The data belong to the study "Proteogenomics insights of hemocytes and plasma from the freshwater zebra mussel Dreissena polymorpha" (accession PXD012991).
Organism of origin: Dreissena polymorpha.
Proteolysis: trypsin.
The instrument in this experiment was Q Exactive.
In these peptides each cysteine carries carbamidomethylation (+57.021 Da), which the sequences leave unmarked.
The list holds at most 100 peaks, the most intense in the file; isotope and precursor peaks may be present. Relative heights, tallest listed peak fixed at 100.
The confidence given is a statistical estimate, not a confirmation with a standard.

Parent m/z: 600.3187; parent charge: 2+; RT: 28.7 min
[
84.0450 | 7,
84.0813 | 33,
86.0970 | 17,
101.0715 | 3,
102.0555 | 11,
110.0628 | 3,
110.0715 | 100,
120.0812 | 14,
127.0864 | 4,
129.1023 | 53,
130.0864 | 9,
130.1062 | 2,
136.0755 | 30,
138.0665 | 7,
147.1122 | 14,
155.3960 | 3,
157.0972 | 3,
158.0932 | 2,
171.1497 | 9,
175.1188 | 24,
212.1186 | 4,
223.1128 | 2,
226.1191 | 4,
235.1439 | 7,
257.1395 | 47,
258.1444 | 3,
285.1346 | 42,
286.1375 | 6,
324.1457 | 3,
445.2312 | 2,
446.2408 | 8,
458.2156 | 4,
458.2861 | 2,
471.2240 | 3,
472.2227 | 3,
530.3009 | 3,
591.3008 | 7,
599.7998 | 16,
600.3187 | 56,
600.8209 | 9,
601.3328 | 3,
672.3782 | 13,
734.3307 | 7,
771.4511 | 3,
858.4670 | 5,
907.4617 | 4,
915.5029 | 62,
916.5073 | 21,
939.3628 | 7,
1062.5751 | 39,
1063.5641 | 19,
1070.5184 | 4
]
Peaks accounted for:
110.0715: imm. H
915.5029: y9
600.3187: p^2
257.1395: a2
285.1346: b2
1062.5751: y10
175.1188: y1
916.5073: y9 13C
86.0970: imm. L/I
120.0812: imm. F
672.3782: y6
600.8209: p^2 13C
84.0450: imm. Q-NH3
591.3008: p-H2O^2
286.1375: b2 13C
858.4670: y8
771.4511: y7
530.3009: y4
101.0715: imm. Q
324.1457: b3-H2O
258.1444: SVA internal
158.0932: y1-NH3
Rank 1: HFGSVAANQIR (99%)
Formula: C52H82N18O15 | Calculated mass: 1198.6207 Da | Precursor error: +1.8 ppm | Cleavages seen: 7 of 10 | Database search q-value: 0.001 | Protein: FAS-associated factor 1 (DPMN_084905, A0A9D4BJT8) | Position in protein: 450-460